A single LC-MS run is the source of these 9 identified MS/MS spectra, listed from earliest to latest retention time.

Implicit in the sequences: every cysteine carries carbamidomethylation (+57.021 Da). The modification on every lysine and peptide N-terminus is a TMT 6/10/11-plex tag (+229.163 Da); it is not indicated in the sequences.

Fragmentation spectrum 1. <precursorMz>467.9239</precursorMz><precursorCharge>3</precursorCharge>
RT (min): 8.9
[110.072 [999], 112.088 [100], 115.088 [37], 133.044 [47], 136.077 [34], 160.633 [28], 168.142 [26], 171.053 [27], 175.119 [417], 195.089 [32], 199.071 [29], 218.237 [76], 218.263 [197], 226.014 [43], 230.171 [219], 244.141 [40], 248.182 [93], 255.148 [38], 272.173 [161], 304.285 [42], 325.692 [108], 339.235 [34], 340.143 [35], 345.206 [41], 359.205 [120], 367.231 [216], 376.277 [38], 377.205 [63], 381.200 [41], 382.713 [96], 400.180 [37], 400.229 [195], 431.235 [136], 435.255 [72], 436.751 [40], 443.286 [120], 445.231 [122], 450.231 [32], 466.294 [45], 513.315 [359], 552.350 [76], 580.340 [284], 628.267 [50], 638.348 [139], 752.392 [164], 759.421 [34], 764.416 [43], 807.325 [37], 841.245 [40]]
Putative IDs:
1. HVGDGGHIQPR (prob. 99%)
Modifications: only the fixed ones; Molecular formula: C57[13C]4H97N20[15N]O17; Monoisotopic mass: 1400.7476 Da; Precursor error: +1.6 ppm; Measured neutral mass: 1400.750 Da
Peak identities: 110.072 [imm(H)]; 112.088 [imm(R-NH3)]; 175.119 [y1]; 195.089 [GH internal]; 230.171 [whole tag]; 255.148 [y2-NH3]; 272.173 [y2]; 325.692 [y5²⁺]; 339.235 [a1]; 367.231 [b1]; 382.713 [y7²⁺]; 400.229 [y3]; 445.231 [b7²⁺]; 466.294 [b2]; 513.315 [y4]; 638.348 [b4]; 752.392 [b6]; 764.416 [y7]

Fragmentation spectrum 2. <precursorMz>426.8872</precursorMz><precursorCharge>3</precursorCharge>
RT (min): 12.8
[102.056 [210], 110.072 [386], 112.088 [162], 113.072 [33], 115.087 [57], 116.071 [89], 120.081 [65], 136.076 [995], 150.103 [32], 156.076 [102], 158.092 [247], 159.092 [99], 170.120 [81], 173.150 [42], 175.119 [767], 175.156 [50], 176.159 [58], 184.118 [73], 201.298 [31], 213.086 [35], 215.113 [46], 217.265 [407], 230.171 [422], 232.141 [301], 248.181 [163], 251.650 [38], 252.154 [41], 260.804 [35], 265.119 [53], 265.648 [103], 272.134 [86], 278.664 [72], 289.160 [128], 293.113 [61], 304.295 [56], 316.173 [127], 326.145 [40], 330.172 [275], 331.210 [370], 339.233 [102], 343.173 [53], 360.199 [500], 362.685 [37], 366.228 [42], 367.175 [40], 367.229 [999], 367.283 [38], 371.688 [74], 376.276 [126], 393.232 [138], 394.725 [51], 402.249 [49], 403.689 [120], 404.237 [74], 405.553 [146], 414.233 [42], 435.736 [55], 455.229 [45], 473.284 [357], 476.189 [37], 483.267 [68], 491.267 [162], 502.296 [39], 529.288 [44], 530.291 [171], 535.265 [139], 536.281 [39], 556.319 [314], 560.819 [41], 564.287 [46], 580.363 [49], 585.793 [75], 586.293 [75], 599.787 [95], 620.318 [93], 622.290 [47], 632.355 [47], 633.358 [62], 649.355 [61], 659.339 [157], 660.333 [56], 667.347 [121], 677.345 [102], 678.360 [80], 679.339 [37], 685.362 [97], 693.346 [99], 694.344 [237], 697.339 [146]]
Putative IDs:
1. HYEM[+15.9949]LANR (prob. 99%)
Modifications: oxidation on M4; Molecular formula: C52[13C]4H88N15[15N]O16S; Monoisotopic mass: 1277.6389 Da; Precursor error: +0.6 ppm; Measured neutral mass: 1277.640 Da
Peak identities: 102.056 [imm(E)]; 110.072 [imm(H)]; 112.088 [imm(R-NH3)]; 136.076 [imm(Y)]; 158.092 [y1-NH3]; 175.119 [y1]; 184.118 [b1²⁺]; 230.171 [whole tag]; 265.119 [YE-CO internal]; 265.648 [b2²⁺]; 272.134 [y2-NH3]; 289.160 [y2]; 293.113 [YE internal]; 330.172 [b3²⁺]; 339.233 [a1]; 343.173 [y3-NH3]; 360.199 [y3]; 367.229 [b1]; 403.689 [b4²⁺]; 405.553 [parent-CH4SO³⁺]; 473.284 [y4]; 502.296 [a2]; 530.291 [b2]; 556.319 [y5-CH4SO]; 620.318 [y5]; 659.339 [b3]; 685.362 [y6-CH4SO]

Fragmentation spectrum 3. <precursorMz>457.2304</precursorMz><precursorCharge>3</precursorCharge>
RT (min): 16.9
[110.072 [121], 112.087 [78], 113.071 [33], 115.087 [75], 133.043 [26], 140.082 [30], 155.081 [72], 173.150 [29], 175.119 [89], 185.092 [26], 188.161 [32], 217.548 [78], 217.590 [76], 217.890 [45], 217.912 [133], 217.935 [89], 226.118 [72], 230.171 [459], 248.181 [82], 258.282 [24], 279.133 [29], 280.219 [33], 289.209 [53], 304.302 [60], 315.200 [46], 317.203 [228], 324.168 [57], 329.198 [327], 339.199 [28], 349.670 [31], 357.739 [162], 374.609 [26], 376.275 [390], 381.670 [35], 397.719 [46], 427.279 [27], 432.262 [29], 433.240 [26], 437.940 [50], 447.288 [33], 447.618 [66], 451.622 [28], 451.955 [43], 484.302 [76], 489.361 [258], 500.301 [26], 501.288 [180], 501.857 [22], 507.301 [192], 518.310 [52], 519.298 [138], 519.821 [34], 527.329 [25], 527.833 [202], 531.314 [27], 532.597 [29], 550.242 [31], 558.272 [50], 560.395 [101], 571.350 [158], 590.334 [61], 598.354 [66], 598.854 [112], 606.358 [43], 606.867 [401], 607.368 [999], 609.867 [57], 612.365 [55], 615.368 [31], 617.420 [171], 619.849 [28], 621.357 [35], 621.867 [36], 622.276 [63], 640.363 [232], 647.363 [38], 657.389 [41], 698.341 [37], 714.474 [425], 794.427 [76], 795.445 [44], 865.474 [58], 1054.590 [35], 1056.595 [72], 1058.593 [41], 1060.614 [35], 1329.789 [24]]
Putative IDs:
1. TTSAGTGGM[+15.9949]WR (prob. 90%)
Modifications: oxidation on M9; Molecular formula: C54[13C]4H93N16[15N]O19S; Monoisotopic mass: 1368.6659 Da; Precursor error: +2.5 ppm; Measured neutral mass: 1368.669 Da
Peak identities: 112.087 [imm(R-NH3)]; 175.119 [y1]; 230.171 [whole tag]; 381.670 [y7-H2O²⁺]; 432.262 [b2]; 501.288 [b3-H2O]; 519.298 [b3]; 590.334 [b4]; 622.276 [y5]; 647.363 [b5]
Probably mixed in: SPSRPGALK (3+, m/z 457.62): 376.275 [y1]; 489.361 [y2]; 560.395 [y3]; 617.420 [y4]; 657.389 [b4]; 714.474 [y5]

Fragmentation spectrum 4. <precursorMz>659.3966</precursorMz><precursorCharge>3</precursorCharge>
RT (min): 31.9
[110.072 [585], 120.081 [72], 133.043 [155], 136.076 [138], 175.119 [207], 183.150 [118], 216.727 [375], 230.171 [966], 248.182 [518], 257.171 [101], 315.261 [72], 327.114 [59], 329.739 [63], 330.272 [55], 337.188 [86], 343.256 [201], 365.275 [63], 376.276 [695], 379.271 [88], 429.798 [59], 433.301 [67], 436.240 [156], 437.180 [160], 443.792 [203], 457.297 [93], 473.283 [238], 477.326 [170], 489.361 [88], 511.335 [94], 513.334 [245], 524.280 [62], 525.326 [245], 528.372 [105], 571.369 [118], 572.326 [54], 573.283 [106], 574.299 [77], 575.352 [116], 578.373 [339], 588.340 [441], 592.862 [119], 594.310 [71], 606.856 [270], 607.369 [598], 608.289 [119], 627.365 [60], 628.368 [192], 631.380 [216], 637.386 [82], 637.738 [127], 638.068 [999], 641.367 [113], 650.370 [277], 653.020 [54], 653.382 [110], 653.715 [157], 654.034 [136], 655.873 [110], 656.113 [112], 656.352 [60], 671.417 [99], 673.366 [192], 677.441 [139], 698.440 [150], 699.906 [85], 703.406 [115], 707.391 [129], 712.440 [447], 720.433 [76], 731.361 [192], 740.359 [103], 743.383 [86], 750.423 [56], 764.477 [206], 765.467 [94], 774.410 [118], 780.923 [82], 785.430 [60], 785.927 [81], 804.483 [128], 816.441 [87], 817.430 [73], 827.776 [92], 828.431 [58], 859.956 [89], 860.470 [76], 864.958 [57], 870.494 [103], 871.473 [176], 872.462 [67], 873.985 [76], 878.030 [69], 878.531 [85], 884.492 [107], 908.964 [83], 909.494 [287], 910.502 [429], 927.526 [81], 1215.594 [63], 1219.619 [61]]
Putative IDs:
1. KAVEYYSVTTK (prob. 99%)
Modifications: only the fixed ones; Molecular formula: C83[13C]12H153N16[15N]3O25; Monoisotopic mass: 1975.1599 Da; Precursor error: +4.1 ppm; Measured neutral mass: 1975.168 Da
Peak identities: 136.076 [imm(Y)]; 230.171 [whole tag]; 329.739 [b2²⁺]; 376.276 [y1]; 379.271 [b3²⁺]; 443.792 [b4²⁺]; 477.326 [y2]; 525.326 [b5²⁺]; 578.373 [y3]; 606.856 [b6²⁺]; 641.367 [b7-H2O²⁺]; 650.370 [b7²⁺]; 653.382 [parent-H2O³⁺]; 653.715 [parent-NH3³⁺]; 677.441 [y4]; 699.906 [b8²⁺]; 750.423 [b9²⁺]; 764.477 [y5]; 910.502 [y6-NH3]; 927.526 [y6]; 1219.619 [y8]

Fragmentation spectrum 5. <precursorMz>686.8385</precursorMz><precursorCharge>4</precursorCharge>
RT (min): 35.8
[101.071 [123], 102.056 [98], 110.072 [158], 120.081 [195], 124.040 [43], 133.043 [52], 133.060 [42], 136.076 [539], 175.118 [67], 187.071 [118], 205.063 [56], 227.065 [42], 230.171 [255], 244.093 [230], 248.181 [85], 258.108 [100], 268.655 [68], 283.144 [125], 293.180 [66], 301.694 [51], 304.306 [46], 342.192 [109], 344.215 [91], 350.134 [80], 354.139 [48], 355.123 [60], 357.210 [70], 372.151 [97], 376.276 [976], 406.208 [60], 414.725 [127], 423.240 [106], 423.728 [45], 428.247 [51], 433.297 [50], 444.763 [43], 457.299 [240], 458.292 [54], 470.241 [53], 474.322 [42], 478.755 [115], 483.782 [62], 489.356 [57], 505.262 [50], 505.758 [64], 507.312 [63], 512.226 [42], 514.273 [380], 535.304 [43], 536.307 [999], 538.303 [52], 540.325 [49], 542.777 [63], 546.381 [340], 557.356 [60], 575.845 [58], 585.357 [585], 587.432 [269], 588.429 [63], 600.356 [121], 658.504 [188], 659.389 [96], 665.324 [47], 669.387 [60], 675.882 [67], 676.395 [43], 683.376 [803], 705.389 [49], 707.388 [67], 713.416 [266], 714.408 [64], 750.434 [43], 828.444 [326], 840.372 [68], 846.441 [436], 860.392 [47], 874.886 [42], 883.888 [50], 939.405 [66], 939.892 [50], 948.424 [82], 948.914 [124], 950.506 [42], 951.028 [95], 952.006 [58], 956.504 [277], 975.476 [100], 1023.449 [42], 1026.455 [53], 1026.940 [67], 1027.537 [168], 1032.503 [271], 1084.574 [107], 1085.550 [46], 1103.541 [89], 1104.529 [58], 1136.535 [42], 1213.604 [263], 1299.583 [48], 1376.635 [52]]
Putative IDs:
1. HFDCAYLYHNESEVGM[+15.9949]GIK (prob. 99%)
Modifications: oxidation on M16; Molecular formula: C116[13C]8H184N28[15N]2O36S2; Monoisotopic mass: 2743.3140 Da; Precursor error: +4.0 ppm; Measured neutral mass: 2743.325 Da
Peak identities: 102.056 [imm(E)]; 110.072 [imm(H)]; 120.081 [imm(F)]; 133.043 [imm(C(cam))]; 136.076 [imm(Y)]; 230.171 [whole tag]; 376.276 [y1]; 489.356 [y2]; 512.226 [b6²⁺]; 546.381 [y3]; 676.395 [y4-NH3]; 750.434 [y5]; 840.372 [b11²⁺]; 860.392 [b5]; 874.886 [b12-H2O²⁺]; 883.888 [b12²⁺]; 939.405 [b13-H2O²⁺]; 939.892 [b13-NH3²⁺]; 948.424 [b13²⁺]; 1023.449 [b6]; 1026.455 [b15²⁺]; 1136.535 [b7]; 1299.583 [b8]

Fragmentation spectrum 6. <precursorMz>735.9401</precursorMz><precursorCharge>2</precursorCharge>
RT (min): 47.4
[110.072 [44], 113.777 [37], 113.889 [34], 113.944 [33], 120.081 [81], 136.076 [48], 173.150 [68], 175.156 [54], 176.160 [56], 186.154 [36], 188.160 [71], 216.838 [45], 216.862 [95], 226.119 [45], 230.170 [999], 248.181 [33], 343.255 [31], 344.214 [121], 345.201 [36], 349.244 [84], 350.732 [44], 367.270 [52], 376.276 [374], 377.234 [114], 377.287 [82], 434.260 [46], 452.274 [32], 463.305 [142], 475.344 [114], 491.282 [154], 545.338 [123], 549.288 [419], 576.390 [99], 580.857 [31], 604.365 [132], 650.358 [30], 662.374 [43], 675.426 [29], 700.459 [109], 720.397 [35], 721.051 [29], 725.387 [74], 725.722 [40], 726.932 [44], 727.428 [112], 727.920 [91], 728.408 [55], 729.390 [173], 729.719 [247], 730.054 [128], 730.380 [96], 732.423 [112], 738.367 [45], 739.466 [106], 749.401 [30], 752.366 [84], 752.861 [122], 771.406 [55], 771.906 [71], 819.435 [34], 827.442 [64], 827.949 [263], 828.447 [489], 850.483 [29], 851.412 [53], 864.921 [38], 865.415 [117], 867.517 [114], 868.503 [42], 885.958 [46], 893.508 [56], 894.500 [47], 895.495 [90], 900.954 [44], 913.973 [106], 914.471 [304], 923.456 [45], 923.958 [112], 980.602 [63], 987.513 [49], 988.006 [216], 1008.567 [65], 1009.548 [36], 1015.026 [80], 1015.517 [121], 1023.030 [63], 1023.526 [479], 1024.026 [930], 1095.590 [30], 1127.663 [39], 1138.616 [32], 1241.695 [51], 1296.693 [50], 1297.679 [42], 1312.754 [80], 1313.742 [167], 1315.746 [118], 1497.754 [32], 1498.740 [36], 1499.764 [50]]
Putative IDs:
1. NFIQYLSK (prob. 99%)
Modifications: only the fixed ones; Molecular formula: C64[13C]8H113N13[15N]2O17; Monoisotopic mass: 1469.8648 Da; Precursor error: +0.6 ppm; Measured neutral mass: 1469.866 Da
Peak identities: 120.081 [imm(F)]; 136.076 [imm(Y)]; 230.170 [whole tag]; 344.214 [b1]; 376.276 [y1]; 434.260 [y5²⁺]; 463.305 [y2]; 491.282 [b2]; 576.390 [y3]; 604.365 [b3]; 726.932 [parent-H2O²⁺]; 727.428 [parent-NH3²⁺]; 732.423 [b4]; 739.466 [y4]; 850.483 [y5-NH3]; 867.517 [y5]; 895.495 [b5]; 980.602 [y6]; 1008.567 [b6]; 1095.590 [b7]; 1127.663 [y7]

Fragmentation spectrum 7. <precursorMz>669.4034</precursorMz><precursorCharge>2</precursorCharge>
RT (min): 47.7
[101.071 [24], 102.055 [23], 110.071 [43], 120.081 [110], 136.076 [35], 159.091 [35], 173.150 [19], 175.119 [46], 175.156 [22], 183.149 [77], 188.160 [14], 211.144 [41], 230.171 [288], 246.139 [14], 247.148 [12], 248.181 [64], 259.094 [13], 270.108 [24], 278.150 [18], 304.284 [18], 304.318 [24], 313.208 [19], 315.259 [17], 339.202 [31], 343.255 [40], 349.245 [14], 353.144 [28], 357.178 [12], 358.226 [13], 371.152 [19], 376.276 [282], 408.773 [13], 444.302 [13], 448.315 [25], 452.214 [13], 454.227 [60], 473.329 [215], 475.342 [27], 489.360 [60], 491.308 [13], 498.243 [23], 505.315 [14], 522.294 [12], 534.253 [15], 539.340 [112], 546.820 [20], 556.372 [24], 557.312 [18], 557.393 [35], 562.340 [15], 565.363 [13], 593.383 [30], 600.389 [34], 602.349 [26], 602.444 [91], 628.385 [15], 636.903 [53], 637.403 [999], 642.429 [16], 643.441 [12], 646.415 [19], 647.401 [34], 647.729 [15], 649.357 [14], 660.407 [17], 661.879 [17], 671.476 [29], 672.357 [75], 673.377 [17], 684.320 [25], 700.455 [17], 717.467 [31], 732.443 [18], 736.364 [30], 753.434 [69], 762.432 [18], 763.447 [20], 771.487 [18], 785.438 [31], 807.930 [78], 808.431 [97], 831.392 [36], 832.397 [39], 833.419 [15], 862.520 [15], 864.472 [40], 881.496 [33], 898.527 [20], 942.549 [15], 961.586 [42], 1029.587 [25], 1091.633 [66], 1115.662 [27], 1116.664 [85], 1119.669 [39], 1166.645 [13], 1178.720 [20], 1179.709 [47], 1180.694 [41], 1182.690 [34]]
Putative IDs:
1. M[+15.9949]MLDLLK (prob. 85%)
2. MM[+15.9949]LDLLK (prob. 5%)
These differ only in where the modification sits.
Modifications: oxidation on M1; Molecular formula: C54[13C]8H110N10[15N]2O15S2; Monoisotopic mass: 1336.7864 Da; Precursor error: +4.4 ppm; Measured neutral mass: 1336.792 Da
Peak identities (best match): 230.171 [whole tag]; 376.276 [y1]; 489.360 [y2]; 602.444 [y3]; 637.403 [parent-CH4SO²⁺]; 660.407 [parent-H2O²⁺]; 672.357 [b4-CH4SO]; 700.455 [y4-NH3]; 717.467 [y4]; 736.364 [b4]; 785.438 [b5-CH4SO]; 898.527 [b6-CH4SO]; 961.586 [y6]

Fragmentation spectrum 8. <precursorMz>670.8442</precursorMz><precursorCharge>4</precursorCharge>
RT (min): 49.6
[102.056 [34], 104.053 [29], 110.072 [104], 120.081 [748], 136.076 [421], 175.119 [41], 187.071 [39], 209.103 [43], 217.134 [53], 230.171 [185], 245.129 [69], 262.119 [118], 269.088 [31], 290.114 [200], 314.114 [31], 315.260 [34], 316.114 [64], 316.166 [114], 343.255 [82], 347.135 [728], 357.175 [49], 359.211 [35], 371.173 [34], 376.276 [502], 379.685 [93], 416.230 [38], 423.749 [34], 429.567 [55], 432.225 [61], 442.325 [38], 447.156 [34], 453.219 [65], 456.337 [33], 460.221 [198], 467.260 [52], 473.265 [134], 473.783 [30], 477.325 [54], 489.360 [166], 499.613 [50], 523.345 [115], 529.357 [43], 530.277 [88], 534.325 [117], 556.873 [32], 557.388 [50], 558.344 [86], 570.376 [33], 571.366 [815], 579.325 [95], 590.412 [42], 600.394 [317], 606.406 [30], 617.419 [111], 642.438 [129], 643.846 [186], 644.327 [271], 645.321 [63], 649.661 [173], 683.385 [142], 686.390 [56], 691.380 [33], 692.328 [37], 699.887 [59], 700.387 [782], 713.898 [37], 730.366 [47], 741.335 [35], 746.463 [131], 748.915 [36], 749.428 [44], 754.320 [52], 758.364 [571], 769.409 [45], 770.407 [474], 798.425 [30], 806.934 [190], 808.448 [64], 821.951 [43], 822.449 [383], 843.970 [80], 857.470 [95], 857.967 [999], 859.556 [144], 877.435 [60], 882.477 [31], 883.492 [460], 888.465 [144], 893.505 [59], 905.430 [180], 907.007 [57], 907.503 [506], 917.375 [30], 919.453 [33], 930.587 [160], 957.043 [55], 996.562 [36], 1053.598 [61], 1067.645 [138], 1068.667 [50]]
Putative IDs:
1. EGGGNNFYGEEMVHALEQLK (prob. 99%)
Modifications: only the fixed ones; Molecular formula: C112[13C]8H184N28[15N]2O37S; Monoisotopic mass: 2679.3368 Da; Precursor error: +4.0 ppm; Measured neutral mass: 2679.348 Da
Peak identities: 102.056 [imm(E)]; 104.053 [imm(M)]; 110.072 [imm(H)]; 120.081 [imm(F)]; 136.076 [imm(Y)]; 230.171 [whole tag]; 316.114 [GEE internal]; 359.211 [b1]; 376.276 [y1]; 416.230 [b2]; 447.156 [GEEM internal]; 489.360 [y2]; 530.277 [b4]; 534.325 [y7²⁺]; 600.394 [y3-NH3]; 617.419 [y3]; 644.327 [b5]; 713.898 [y10²⁺]; 730.366 [a6]; 741.335 [b6-NH3]; 746.463 [y4]; 758.364 [b6]; 769.409 [y11-H2O²⁺]; 798.425 [y12-NH3²⁺]; 806.934 [y12²⁺]; 859.556 [y5]; 877.435 [a7]; 888.465 [y13²⁺]; 905.430 [b7]; 930.587 [y6]; 1067.645 [y7]

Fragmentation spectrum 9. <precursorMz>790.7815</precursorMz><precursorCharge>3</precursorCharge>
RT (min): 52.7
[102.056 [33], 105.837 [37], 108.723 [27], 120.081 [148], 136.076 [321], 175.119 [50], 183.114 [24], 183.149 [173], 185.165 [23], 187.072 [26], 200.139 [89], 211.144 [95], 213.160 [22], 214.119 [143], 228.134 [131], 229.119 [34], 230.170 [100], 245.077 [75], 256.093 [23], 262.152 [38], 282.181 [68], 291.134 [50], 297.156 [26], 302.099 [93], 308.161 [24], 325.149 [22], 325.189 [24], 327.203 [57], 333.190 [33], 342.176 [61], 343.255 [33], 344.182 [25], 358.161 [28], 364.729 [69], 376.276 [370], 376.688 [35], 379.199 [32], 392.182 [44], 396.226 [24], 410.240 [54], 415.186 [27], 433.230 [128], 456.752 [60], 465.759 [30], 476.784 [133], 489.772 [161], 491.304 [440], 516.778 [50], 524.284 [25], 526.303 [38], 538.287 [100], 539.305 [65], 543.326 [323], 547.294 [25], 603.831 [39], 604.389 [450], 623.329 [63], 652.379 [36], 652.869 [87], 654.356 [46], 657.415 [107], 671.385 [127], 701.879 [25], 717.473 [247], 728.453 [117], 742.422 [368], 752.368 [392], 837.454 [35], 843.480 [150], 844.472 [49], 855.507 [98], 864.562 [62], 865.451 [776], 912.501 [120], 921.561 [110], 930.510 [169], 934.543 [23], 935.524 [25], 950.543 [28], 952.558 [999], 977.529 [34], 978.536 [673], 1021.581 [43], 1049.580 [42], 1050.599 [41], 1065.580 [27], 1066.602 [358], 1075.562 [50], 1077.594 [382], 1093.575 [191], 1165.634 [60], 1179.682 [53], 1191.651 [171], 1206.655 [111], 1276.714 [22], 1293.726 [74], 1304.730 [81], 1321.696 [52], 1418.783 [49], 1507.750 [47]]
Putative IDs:
1. TYEELLVNLNPIAQPLASR (prob. 99%)
Modifications: only the fixed ones; Molecular formula: C104[13C]4H177N26[15N]O32; Monoisotopic mass: 2369.3158 Da; Precursor error: +2.9 ppm; Measured neutral mass: 2369.323 Da
Peak identities: 102.056 [imm(E)]; 136.076 [imm(Y)]; 175.119 [y1]; 183.149 [PI-CO internal]; 185.165 [LV-CO internal]; 200.139 [NL-CO internal]; 211.144 [PI internal]; 213.160 [LV internal]; 214.119 [VN internal]; 228.134 [NL internal]; 230.170 [whole tag]; 262.152 [y2]; 282.181 [PIA internal]; 297.156 [AQP internal]; 325.189 [LNP internal]; 327.203 [LVN internal]; 333.190 [y3]; 342.176 [NLN internal]; 396.226 [NPIA internal]; 410.240 [PIAQ internal]; 476.784 [y9²⁺]; 526.303 [y5-NH3]; 543.326 [y5]; 623.329 [b3]; 654.356 [y6-NH3]; 671.385 [y6]; 742.422 [y7]; 752.368 [b4]; 837.454 [a5]; 855.507 [y8]; 865.451 [b5]; 930.510 [y17-NH3²⁺]; 934.543 [y9-H2O]; 935.524 [y9-NH3]; 950.543 [a6]; 952.558 [y9]; 978.536 [b6]; 1049.580 [y10-NH3]; 1066.602 [y10]; 1179.682 [y11]; 1191.651 [b8]; 1276.714 [y12-NH3]; 1293.726 [y12]; 1304.730 [b9]; 1418.783 [b10]

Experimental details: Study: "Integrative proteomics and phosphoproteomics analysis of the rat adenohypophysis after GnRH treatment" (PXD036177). The sample was prepared from Rattus norvegicus. The sample: material: adenohypophysis; multiplexed conditions: negative control and GnRH (gonadorelin) treated. Proteins were digested with trypsin. Mass spectrometer Q Exactive HF, fragmentation HCD.